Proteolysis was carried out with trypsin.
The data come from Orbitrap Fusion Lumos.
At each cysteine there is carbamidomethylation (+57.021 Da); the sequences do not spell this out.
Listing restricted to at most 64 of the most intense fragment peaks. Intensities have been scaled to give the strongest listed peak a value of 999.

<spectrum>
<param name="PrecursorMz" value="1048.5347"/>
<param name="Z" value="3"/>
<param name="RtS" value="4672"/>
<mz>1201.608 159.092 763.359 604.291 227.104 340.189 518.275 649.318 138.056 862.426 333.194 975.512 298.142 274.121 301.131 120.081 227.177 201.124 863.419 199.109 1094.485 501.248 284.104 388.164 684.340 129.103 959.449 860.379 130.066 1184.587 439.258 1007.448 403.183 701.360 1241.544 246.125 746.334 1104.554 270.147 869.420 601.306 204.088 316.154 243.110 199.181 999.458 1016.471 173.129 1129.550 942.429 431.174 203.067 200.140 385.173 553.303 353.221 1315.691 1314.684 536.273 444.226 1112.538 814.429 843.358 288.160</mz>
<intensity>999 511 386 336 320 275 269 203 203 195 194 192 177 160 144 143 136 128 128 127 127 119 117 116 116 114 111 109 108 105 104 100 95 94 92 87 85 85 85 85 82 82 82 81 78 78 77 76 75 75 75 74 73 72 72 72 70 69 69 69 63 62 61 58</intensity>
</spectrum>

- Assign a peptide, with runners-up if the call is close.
  DSLSSQNQVGILSLSWNIPELVNMGQWK
Probability correct: 99%
Also possible: none in contention

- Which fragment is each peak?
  [(1201.608, "y10+"), (159.092, "imm(W)"), (763.359, "y6+"), (227.104, "PE internal"), (340.189, "IPE internal"), (518.275, "y4+"), (649.318, "y5+"), (862.426, "y7+"), (333.194, "y2+"), (975.512, "y8+"), (298.142, "b3-H2O+"), (274.121, "SW internal"), (301.131, "WN internal"), (227.177, "IL internal"), (201.124, "SL internal"), (199.109, "PE-CO internal"), (501.248, "y4-NH3+"), (388.164, "SWN internal"), (684.340, "PELVNM internal"), (129.103, "y1-H2O+"), (959.449, "b9+"), (860.379, "b8+"), (1184.587, "y10-NH3+"), (439.258, "PELV internal"), (403.183, "b4+"), (246.125, "SW-CO internal"), (746.334, "y6-NH3+"), (1104.554, "y9+"), (601.306, "y10++"), (316.154, "b3+"), (243.110, "QN internal"), (199.181, "IL-CO internal"), (1016.471, "b10+"), (173.129, "SL-CO internal"), (1129.550, "b11+"), (942.429, "b9-NH3+"), (431.174, "NMGQ internal"), (203.067, "b2+"), (385.173, "b4-H2O+"), (553.303, "PELVN internal"), (1315.691, "y11+ 13C"), (1314.684, "y11+"), (444.226, "y3-NH3+"), (1112.538, "b11-NH3+"), (843.358, "b8-NH3+"), (288.160, "a3+")]

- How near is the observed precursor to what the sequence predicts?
  Calculation gives m/z 1048.5325, hence an error of +2.1 ppm.

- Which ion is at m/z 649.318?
  m/z 649.318 is y5+: the last 5 residues (MGQWK), charge 1+.